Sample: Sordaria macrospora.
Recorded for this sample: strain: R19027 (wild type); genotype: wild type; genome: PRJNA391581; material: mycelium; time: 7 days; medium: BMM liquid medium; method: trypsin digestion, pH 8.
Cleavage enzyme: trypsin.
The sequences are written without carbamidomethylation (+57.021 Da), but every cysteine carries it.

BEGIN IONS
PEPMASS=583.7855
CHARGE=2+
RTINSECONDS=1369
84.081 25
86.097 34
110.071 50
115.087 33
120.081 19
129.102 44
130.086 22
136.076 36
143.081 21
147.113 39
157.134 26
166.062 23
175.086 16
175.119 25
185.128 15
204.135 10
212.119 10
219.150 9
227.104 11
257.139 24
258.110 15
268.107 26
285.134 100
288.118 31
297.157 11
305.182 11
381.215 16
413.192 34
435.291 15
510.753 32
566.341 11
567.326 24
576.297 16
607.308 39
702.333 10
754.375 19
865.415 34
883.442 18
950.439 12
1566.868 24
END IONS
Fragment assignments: K-NH3 immonium at 84.081, H immonium at 110.071, F immonium at 120.081, y1-H2O at 129.102, y1-NH3 at 130.086, Y immonium at 136.076, y1 at 147.113, internal PE at 227.104, a2 at 257.139, b2 at 285.134, y3 at 381.215, b3 at 413.192, y5 at 607.308, y6 at 754.375, y7-NH3 at 865.415
ID: FHQFPEYAK (near certain, 99%)
Modifications: none
Molecular formula: C57H75N13O14
Explained intensity: 52%
Backbone bonds with an ion: 5 of 8
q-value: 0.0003
Organism: Sordaria macrospora
Peptide ends: one end was not made by the enzyme